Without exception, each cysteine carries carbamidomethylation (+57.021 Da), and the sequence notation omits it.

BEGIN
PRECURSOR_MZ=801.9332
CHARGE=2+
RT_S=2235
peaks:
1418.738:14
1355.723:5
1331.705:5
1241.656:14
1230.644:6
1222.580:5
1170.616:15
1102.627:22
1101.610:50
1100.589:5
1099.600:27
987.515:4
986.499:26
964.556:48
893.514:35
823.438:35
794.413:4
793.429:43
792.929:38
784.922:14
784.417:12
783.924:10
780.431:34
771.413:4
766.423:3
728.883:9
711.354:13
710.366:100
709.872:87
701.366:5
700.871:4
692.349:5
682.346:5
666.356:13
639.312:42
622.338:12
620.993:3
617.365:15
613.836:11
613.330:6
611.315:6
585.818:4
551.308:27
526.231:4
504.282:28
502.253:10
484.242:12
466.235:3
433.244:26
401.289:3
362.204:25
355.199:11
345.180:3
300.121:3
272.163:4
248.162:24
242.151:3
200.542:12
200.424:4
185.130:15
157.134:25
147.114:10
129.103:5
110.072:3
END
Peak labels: 110.07: imm H; 129.10: y1-H2O; 147.11: y1; 157.13: a2; 185.13: b2; 248.16: y2; 272.16: b3; 345.18: y3-NH3; 355.20: b4-H2O; 362.20: y3; 433.24: y4; 484.24: b5-H2O; 502.25: b5; 504.28: y5; 551.31: y10 2+; 585.82: b11 2+; 611.32: a6; 617.37: y6; 639.31: b6; 666.36: y12 2+; 692.35: b7-H2O; 700.87: y13-H2O 2+; 701.37: y13-NH3 2+; 709.87: y13 2+; 728.88: b14 2+; 766.42: y14 2+; 780.43: y7; 792.93: p-H2O 2+; 793.43: p-NH3 2+; 823.44: b8; 893.51: y8; 964.56: y9; 986.50: b9; 1099.60: b10; 1101.61: y10; 1170.62: b11; 1230.64: y11; 1241.66: b12; 1331.71: y12; 1355.72: b13; 1418.74: y13
Matches:
1. AISTEHAIYLAANTK	confident
Formula: C71H115N19O23
Calculated monoisotopic mass: 1601.8413 Da
Precursor error: +6.6 ppm
Matched intensity: 76%
Cleavages seen: 14 of 14
Source protein: Transketolase-like protein 2 (TKTL2, Q9H0I9)
Residues: 455-469
Order not shown by the fragments: none

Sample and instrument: The sample was prepared from Homo sapiens. The data were collected using HCD fragmentation.